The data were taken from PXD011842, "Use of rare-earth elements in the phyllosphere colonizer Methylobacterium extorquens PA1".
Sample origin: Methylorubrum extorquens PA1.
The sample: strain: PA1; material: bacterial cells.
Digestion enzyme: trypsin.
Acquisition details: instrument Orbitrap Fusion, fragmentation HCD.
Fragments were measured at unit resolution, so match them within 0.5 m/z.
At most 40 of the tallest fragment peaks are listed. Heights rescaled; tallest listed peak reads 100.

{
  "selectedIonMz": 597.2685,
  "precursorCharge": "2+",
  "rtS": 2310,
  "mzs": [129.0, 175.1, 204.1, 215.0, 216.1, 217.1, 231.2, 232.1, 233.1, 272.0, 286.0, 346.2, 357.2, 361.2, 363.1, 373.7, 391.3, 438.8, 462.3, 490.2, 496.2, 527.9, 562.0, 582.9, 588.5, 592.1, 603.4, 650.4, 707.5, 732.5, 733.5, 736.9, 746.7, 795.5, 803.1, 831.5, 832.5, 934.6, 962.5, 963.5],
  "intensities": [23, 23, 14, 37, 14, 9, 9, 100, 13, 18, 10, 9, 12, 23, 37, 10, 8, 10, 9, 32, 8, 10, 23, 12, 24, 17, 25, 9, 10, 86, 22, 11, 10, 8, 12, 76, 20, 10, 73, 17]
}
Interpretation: AC(cam)MVEIEGER
Estimated probability: 99%
Mods: carbamidomethylation on C2; Formula: C47H80N14O18S2; Calculated mass: 1192.5216 Da; Share of listed intensity explained: 67%; Backbone bonds with an ion: 8 of 9; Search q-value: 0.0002; Precursor neutral mass: 1192.522 Da; Order taken from the database: G8-E9
Peak assignments:
175.1: y1
204.1: a2
232.1: b2
361.2: y3
363.1: b3
462.3: b4
490.2: y4
562.0: y9++
588.5: precursor-H2O++
603.4: y5
732.5: y6
733.5: y6 13C
831.5: y7
832.5: y7 13C
962.5: y8
963.5: y8 13C